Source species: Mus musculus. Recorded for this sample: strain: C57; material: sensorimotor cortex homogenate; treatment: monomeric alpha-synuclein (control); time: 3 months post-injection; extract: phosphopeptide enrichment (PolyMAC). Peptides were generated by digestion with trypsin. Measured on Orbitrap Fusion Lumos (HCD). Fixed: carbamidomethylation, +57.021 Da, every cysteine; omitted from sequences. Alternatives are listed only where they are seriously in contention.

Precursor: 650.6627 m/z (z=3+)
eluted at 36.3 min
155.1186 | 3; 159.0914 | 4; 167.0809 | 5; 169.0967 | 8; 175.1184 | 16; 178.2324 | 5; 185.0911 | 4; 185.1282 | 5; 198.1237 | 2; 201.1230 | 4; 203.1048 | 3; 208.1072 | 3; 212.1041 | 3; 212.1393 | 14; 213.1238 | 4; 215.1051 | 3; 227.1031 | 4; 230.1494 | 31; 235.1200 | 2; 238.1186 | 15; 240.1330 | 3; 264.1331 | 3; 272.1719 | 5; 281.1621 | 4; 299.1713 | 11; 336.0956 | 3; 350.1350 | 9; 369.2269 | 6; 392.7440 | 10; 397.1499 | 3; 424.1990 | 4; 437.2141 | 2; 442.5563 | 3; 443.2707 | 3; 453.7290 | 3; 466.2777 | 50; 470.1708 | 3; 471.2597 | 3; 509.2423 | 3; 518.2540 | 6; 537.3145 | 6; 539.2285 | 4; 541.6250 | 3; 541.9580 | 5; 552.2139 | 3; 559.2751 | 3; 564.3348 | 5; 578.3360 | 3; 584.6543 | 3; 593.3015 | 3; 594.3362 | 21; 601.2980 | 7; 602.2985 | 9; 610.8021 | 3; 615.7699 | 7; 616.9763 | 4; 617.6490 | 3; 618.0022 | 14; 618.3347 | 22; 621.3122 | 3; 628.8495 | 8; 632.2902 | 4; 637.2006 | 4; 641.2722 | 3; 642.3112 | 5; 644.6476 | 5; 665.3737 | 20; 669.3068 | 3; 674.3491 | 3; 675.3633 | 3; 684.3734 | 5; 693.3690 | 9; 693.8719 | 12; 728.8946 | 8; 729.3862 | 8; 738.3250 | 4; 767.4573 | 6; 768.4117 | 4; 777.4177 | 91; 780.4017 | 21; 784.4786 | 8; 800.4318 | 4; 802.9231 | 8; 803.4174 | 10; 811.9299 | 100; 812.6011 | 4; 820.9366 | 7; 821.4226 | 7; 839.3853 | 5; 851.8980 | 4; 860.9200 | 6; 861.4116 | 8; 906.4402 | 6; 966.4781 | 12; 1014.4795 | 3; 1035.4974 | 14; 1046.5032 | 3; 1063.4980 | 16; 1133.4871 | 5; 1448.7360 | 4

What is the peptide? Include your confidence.
TKS(ph)PAEEELTPSAVVRR
Certainty: 0.99

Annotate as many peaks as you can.
811.9299  y15-98^2+
777.4177  y14^2+
230.1494  b2
618.3347  p-98^3+ 13C
175.1184  y1
212.1393  b2-18
618.0022  p-98^3+
693.8719  y12^2+ 13C
299.1713  b3-98
392.7440  y7^2+
693.3690  y12^2+
628.8495  y11^2+
728.8946  y13^2+
169.0967  int PA
784.4786  y7
767.4573  y7-17
860.9200  y15^2+
167.0809  int PS-18
684.3734  y12-18^2+
564.3348  y10^2+
644.6476  p-18^3+
213.1238  b2-17
632.2902  b11^2+
851.8980  y15-18^2+
768.4117  y14-18^2+
185.0911  int PS
616.9763  y16^3+
397.1499  b3
336.0956  int S(ph)PA
443.2707  y8^2+
669.3068  int PAEEEL